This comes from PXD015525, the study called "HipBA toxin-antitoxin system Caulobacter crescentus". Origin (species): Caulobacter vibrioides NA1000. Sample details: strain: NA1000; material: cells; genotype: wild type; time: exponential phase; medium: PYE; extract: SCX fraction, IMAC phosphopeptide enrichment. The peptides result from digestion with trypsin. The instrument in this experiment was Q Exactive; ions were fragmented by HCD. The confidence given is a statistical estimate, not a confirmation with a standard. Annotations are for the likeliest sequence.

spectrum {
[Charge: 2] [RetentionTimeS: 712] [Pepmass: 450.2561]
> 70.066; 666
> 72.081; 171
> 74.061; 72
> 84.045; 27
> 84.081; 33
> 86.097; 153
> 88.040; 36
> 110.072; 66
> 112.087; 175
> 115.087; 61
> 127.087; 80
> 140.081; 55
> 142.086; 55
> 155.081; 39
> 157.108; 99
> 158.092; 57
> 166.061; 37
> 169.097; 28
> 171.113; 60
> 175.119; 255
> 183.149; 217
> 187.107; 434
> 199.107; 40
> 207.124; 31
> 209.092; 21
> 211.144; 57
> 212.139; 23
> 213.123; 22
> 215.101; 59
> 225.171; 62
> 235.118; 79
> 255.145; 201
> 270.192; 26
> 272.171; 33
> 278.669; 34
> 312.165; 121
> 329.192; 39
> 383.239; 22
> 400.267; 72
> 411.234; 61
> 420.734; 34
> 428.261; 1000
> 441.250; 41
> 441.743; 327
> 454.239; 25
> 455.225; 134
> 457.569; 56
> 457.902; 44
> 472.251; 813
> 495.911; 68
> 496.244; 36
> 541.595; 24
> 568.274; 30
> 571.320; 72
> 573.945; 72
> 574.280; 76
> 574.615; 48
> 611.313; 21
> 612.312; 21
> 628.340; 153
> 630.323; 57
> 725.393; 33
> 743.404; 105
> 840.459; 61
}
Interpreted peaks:
mz,ion
175.12,y1
272.17,y2
329.19,y3
428.26,y4
630.32,y6
743.40,y7
270.19,b2
472.25,b4
571.32,b5
628.34,b6
725.39,b7
157.11,y1-H2O
158.09,y1-NH3
255.15,y2-NH3
312.17,y3-NH3
411.23,y4-NH3
612.31,y6-H2O
454.24,b4-H2O
455.23,b4-NH3
611.31,b6-NH3
441.25,precursor-H2O++
441.74,precursor-NH3++
127.09,int. GP-CO
155.08,int. GP
187.11,int. DV-CO
215.10,int. DV
70.07,immonium P
72.08,immonium V
86.10,immonium L/I
88.04,immonium D
112.09,immonium R-NH3
Assignment: RLSDVGPR
Est. probability: 99%
Could also be: none
Modifications: none | Error: -0.9 ppm | Matched intensity: 76% | Bond coverage: 6 of 7 | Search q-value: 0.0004 | From protein: TonB-dependent receptor (CCNA_02910, A0A0H3CBS1) | Protein's organism: Caulobacter vibrioides | Observed mass: 898.498 Da | Order not fixed by the main ion series: S3-D4